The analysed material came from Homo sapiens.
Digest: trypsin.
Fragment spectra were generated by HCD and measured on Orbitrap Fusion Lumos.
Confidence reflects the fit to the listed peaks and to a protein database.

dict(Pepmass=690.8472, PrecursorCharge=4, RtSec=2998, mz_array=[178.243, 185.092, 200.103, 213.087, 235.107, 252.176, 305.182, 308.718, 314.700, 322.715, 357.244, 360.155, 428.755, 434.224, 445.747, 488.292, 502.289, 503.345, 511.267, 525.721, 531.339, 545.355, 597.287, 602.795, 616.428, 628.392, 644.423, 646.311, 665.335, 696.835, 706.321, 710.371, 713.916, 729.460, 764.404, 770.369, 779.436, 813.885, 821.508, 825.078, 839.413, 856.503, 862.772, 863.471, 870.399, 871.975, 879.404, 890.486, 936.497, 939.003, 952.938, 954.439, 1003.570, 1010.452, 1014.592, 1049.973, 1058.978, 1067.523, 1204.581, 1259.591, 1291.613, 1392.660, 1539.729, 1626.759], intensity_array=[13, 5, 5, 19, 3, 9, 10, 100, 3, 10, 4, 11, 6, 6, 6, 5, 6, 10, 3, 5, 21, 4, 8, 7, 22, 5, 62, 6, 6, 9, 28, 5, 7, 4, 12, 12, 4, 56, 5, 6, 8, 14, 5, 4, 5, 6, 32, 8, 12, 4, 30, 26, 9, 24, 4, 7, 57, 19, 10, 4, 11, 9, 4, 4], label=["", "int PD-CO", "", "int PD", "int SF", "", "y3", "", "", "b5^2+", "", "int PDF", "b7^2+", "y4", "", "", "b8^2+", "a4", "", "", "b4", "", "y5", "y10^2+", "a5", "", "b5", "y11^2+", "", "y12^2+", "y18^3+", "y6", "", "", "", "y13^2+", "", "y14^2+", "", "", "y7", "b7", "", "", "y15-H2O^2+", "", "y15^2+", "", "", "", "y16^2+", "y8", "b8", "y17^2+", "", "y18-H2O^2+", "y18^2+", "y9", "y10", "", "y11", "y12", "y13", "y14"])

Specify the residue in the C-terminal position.
K, lysine.

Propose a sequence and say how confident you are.
RKFVIPDFMSFTSHIDELYESAK
Assignment confidence: almost certain

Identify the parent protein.
Glutaminase kidney isoform, mitochondrial (GLS, O94925), residues 217 to 239.